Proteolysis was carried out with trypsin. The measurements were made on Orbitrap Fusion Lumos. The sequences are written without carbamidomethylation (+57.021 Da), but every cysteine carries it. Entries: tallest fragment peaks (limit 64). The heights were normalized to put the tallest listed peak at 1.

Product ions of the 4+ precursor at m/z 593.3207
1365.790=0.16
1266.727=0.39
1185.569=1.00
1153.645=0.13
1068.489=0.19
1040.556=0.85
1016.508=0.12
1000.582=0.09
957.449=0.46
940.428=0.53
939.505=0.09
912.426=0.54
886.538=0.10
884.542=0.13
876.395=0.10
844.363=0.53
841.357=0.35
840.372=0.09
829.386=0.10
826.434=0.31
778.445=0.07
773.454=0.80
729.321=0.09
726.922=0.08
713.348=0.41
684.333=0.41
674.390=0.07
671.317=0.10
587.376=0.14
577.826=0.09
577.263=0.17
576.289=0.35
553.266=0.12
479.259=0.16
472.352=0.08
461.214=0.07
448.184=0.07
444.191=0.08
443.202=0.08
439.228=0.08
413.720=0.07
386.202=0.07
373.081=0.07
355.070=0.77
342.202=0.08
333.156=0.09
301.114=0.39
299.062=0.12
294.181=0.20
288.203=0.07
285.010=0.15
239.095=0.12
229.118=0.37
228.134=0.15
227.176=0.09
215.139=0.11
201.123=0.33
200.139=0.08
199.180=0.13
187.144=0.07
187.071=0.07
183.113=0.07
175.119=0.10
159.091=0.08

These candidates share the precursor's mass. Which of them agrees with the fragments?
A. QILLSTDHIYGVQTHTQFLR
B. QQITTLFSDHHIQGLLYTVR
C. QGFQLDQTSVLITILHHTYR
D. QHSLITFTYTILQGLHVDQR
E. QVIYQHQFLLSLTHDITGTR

C: QGFQLDQTSVLITILHHTYR. b and y ions matched to peaks: 2 for A, 1 for B, 14 for C, 1 for D and 2 for E.

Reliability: 0.99
What each peak is: 1040.556: y8, 713.348: y5, 1266.727: y10, 576.289: y4, 826.434: y6, 1365.790: y11, 1153.645: y9, 671.317: b6-18, 175.119: y1, 333.156: b3, 939.505: y7, 439.228: y3, 726.922: y12^2+, 443.202: b4-18, 444.191: b4-17, 461.214: b4, 674.390: y11-18^2+, 413.720: y6^2+
Another precursor seems to contribute: ADNIWDILVK, 2+, precursor 593.83. Ions: 187.071: b2, 301.114: b3, 472.352: y4, 587.376: y5, 773.454: y6, 886.538: y7, 1000.582: y8